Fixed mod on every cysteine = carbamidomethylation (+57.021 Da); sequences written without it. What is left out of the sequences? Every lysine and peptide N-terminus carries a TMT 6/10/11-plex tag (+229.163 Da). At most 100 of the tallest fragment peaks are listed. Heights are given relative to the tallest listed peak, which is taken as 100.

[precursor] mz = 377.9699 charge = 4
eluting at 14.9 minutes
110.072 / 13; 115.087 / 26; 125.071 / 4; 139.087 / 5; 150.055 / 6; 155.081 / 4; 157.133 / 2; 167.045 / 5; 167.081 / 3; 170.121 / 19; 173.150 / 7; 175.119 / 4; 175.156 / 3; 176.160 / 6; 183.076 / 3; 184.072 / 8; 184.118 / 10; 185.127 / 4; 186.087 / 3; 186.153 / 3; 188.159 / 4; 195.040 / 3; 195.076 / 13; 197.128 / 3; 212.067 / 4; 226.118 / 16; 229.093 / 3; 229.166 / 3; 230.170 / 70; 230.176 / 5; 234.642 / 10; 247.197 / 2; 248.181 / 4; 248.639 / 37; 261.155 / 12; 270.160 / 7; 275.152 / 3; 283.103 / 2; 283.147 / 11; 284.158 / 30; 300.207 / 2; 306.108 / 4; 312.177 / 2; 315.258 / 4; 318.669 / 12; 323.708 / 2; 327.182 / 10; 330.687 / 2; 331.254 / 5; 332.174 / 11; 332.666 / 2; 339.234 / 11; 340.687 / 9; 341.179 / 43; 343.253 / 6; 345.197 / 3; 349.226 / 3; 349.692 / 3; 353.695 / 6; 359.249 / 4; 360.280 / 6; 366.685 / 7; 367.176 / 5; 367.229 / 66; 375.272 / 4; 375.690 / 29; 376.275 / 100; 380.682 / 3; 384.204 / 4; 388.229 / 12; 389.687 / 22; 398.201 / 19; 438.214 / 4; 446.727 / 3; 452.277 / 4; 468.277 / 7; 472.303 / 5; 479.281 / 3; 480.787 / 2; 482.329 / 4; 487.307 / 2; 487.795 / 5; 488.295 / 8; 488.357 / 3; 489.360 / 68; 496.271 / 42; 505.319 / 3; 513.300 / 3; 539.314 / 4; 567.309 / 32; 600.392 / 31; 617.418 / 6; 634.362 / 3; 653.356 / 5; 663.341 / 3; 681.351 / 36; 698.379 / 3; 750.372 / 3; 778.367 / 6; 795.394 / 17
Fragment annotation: y1+ at 376.28, y2+ at 489.36, y3+ at 617.42, b1+ at 367.23, b1++ at 184.12, b2+ at 496.27, b2++ at 248.64, b3+ at 567.31, b3++ at 284.16, b4+ at 681.35, b4++ at 341.18, b5+ at 795.39, b5++ at 398.20, b6++ at 446.73, y1-NH3+ at 359.25, y3-NH3+ at 600.39, y4-NH3++ at 349.23, b3-H2O++ at 275.15, b4-H2O+ at 663.34, b4-H2O++ at 332.17, b4-NH3++ at 332.67, b5-NH3+ at 778.37, b5-NH3++ at 389.69, b6-NH3++ at 438.21, a1+ at 339.23, a2+ at 468.28, a3+ at 539.31, a4+ at 653.36, int AN at 186.09, int PQ at 226.12, int NN at 229.09, H immonium at 110.07, cleaved tag at 230.17
Best hit: HEANNPQLK [99%]
PTMs: only the fixed ones; Formula: C60[13C]8H111N17[15N]2O19; Monoisotopic mass: 1507.8513 Da; Cleavages seen: 8 of 8; Species: Homo sapiens; Order not shown by the fragments: none

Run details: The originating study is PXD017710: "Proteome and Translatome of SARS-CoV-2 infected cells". The sample comes from Homo sapiens. Sample conditions: run type: fraction series; material: cells; fraction: 3. The protein sample was treated with trypsin for digestion. Fragmentation was carried out by HCD, with Q Exactive HF as the instrument.